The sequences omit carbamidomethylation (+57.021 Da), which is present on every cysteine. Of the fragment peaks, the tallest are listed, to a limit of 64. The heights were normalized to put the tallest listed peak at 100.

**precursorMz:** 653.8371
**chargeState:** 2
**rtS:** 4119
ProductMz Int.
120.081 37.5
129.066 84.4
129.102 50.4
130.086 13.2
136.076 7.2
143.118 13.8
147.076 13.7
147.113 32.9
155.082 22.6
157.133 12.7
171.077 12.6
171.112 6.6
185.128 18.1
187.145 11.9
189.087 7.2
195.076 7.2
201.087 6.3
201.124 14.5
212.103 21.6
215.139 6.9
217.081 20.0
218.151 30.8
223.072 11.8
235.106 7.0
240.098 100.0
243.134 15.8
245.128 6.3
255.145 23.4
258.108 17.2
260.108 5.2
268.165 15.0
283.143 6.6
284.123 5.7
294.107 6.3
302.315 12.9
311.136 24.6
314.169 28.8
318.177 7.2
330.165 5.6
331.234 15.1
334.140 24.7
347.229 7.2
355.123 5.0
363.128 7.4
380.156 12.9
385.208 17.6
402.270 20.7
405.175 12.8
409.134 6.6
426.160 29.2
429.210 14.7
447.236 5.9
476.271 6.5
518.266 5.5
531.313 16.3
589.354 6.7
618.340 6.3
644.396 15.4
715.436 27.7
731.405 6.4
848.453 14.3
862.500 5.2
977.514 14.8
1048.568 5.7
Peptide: TDLEMQIESLK - highly likely
Modifications: none; Theoretical neutral mass: 1305.6486 Da; Share of listed intensity explained: 15%; Bond coverage: 7 of 10; Species: Mus musculus; Observed mass: 1305.660 Da; Order not shown by the fragments: T1-D2, M5-Q6, S9-L10
Matched peaks: 147.113: y1; 347.229: y3; 476.271: y4; 589.354: y5; 848.453: y7; 217.081: b2; 330.165: b3; 129.102: y1-18; 130.086: y1-17; 189.087: a2
Probably mixed in: EQADFAIEALAK [z=2] - 218.151: y2; 258.108: b2; 331.234: y3; 402.270: y4; 531.313: y5; 644.396: y6; 715.436: y7; 862.500: y8; 1048.568: y10

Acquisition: The sample was obtained from Mus musculus. Sample details: material: prostate; treatment: untreated; time: 8 weeks. The proteins underwent trypsin digestion. Instrument: Q Exactive, HCD.